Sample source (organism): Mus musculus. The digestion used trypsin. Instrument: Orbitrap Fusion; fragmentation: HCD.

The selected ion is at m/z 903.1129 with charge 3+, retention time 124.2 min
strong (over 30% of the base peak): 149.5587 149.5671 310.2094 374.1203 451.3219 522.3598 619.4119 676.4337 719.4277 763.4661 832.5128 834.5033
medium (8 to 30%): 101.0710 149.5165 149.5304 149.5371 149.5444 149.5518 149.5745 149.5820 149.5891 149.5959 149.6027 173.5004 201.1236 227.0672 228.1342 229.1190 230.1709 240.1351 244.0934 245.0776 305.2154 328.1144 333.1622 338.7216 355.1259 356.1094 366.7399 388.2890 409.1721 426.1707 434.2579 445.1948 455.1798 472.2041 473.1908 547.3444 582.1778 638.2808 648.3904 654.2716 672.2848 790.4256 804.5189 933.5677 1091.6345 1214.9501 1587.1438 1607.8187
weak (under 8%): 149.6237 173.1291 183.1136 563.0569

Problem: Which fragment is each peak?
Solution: 451.3219 is y1, 522.3598 is y2, 619.4119 is y3, 310.2094 is y3^2+, 676.4337 is y4, 338.7216 is y4^2+, 763.4661 is y5, 834.5033 is y6, 933.5677 is y7, 1091.6345 is y9, 245.0776 is b2, 374.1203 is b3, 473.1908 is b4, 672.2848 is b6, 227.0672 is b2-H2O, 356.1094 is b3-H2O, 455.1798 is b4-H2O, 654.2716 is b6-H2O, 445.1948 is a4, 173.1291 is int TV-CO, 183.1136 is int TV-H2O, 201.1236 is int TV, 228.1342 is int VQ, 229.1190 is int EV, 244.0934 is int DQ, 472.2041 is int DEVQ, 101.0710 is Q immonium, 305.2154 is tag ion

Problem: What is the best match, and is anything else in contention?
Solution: EDEVQAGDTTVEDQVGTVASGPAK[TMTpro]
Match confidence: 99%

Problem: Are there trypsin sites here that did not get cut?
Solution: It has none.

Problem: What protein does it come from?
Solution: Leucine-rich repeat flightless-interacting protein 1 (Lrrfip1, Q3UZ39), residues 409 to 432.

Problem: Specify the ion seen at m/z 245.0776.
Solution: The signal at m/z 245.0776 corresponds to b2, namely the first 2 residues (ED), charge 1+.

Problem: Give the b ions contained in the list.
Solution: b2, b3, b4 and b6.